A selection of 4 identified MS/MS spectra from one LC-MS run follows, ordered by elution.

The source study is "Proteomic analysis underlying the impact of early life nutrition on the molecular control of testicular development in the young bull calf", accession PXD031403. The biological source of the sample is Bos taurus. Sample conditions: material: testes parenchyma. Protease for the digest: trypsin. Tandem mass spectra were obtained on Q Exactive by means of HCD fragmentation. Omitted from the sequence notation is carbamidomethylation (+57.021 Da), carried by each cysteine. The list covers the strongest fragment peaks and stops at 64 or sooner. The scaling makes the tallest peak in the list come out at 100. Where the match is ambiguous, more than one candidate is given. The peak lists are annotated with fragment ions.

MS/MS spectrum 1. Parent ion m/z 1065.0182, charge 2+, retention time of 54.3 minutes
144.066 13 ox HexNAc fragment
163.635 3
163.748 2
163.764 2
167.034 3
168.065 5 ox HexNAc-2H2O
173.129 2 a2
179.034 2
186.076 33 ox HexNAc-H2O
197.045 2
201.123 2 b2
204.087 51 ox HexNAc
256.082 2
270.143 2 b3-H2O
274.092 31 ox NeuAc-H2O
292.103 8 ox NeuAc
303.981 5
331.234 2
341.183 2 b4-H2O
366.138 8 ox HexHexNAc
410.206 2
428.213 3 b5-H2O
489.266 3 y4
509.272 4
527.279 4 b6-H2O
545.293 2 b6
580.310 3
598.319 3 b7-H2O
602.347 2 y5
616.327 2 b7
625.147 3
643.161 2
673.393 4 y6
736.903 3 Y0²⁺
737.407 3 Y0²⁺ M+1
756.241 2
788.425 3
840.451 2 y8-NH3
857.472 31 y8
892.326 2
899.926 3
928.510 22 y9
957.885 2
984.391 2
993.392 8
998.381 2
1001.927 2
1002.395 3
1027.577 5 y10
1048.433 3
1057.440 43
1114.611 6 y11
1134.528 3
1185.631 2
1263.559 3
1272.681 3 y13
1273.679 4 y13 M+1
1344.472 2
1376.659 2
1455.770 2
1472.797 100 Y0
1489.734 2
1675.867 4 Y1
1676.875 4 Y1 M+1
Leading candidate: VTSASVAPSALDLNK plus O-linked sugar of composition HexNAc1Hex1NeuAc1 (+656.228 Da), site not determined [0.90]
Observed mass: 2128.022 Da

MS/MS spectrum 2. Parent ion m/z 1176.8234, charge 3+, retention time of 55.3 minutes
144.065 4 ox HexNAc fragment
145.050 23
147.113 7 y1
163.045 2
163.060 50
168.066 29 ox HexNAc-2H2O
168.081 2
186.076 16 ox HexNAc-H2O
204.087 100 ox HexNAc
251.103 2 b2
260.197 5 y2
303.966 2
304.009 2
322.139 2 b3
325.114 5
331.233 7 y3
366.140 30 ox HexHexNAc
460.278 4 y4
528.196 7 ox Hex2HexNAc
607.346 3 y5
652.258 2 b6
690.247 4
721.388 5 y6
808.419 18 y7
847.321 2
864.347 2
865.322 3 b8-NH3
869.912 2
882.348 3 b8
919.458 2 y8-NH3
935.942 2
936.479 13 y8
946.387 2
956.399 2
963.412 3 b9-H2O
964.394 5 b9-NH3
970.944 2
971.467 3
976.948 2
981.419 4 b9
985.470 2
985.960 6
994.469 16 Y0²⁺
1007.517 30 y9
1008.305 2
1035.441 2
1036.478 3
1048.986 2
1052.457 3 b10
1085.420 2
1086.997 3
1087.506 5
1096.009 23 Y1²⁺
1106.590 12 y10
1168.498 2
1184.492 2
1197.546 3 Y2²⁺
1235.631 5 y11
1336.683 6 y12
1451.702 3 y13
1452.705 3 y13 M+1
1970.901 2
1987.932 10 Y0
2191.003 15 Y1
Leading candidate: SYATN(+1540.53)DTEVAQSNFEALK [0.90]
PTMs: an N-glycan of composition HexNAc2Hex7 on N5; Formula: C143H226N24O78; Precursor error: +0.8 ppm; Observed mass: 3527.448 Da

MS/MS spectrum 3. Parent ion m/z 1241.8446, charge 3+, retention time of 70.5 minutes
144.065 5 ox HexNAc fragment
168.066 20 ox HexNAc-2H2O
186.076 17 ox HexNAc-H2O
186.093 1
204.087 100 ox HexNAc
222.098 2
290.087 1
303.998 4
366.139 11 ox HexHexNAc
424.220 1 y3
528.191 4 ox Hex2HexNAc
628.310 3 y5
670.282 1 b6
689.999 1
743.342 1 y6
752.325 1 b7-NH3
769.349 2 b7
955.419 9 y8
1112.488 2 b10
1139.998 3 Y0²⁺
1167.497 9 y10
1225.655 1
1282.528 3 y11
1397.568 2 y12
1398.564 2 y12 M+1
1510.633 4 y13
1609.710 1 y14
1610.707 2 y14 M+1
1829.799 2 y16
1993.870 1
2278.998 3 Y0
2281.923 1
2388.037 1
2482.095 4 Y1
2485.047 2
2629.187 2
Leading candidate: NATYGYVLDDPDPDDGFNYK carrying about 1445 Da of N-glycan of unsettled composition [0.90]
Observed mass: 3722.512 Da

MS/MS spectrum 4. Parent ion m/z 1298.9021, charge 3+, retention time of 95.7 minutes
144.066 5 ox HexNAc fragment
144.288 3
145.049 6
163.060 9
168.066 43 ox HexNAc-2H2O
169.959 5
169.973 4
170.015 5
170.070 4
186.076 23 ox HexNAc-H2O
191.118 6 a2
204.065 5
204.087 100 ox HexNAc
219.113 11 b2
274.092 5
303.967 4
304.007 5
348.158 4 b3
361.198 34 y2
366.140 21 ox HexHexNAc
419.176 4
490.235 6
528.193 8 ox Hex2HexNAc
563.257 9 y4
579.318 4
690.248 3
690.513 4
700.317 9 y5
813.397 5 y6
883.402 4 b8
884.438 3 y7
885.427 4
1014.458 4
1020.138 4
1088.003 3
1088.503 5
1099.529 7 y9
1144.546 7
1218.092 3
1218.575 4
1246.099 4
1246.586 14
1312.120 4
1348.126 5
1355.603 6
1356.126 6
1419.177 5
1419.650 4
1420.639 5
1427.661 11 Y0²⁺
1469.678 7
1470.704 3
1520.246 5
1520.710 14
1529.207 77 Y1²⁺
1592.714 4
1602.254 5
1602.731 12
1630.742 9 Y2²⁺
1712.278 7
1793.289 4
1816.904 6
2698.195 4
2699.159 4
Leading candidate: FAESMGFINEDLSTNVSQALHSDWR with an N-glycan of about 1038 Da, composition not settled, taking the precursor as the M+2 isotope peak [0.90]
Observed mass: 3893.684 Da